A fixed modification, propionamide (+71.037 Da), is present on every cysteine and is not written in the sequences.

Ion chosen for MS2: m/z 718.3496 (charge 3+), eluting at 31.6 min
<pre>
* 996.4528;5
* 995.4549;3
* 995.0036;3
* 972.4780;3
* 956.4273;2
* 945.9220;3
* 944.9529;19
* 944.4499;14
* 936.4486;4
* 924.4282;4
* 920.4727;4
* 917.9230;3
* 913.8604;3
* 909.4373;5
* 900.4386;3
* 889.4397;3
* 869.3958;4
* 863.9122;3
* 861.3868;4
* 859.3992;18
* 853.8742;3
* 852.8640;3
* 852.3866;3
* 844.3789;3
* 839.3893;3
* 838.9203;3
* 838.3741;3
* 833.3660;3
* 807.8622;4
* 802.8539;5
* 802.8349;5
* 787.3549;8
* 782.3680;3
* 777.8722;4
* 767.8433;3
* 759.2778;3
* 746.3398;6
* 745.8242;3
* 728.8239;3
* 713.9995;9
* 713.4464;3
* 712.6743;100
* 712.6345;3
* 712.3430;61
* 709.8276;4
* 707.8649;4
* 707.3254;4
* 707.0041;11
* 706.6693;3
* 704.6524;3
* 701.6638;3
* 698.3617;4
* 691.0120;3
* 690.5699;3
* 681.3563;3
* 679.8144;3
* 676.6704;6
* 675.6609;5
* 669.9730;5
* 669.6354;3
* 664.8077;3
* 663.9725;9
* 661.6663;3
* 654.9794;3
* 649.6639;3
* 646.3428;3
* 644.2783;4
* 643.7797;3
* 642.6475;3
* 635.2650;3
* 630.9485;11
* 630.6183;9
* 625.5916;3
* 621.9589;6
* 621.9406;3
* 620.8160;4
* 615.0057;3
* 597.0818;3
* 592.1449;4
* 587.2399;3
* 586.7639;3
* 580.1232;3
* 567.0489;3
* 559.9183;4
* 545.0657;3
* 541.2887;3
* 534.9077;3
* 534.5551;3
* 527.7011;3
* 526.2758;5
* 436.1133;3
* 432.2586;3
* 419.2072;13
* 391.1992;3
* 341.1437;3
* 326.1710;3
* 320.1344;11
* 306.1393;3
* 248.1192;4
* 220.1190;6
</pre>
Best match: QHAVINYDQDRDEHWVK - 90%
Monoisotopic mass: 2152.0086 Da
Mass error: +8.5 ppm
Bonds covered: 6 of 16
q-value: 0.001
From protein: Centrosomal protein of 170 kDa protein B (CEP170B, Q9Y4F5)
Organism: Homo sapiens
Neutral mass: 2152.027 Da
Marked peaks: b3-NH3 320.13; INY internal 391.20; b4-NH3 419.21; y3 432.26; y5 698.36; prec-H2O^3 712.34; prec-NH3^3 712.67; y11^2 745.82; y12^2 802.85; b14-H2O^2 852.39; b14-NH3^2 852.86; y13^2 859.40; b14^2 861.39; b8-NH3 924.43; y15^2 944.45; y15^2 13C 944.95; b16-NH3^2 995.45

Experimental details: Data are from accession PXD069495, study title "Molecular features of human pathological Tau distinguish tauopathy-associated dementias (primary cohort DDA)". Sample species: Homo sapiens. The sample: material: cerebral cortex; clinical group: chronic traumatic encephalopathy; extract: sarkosyl-insoluble fraction. Protein cleavage by trypsin. Mass spectrometer: timsTOF Pro.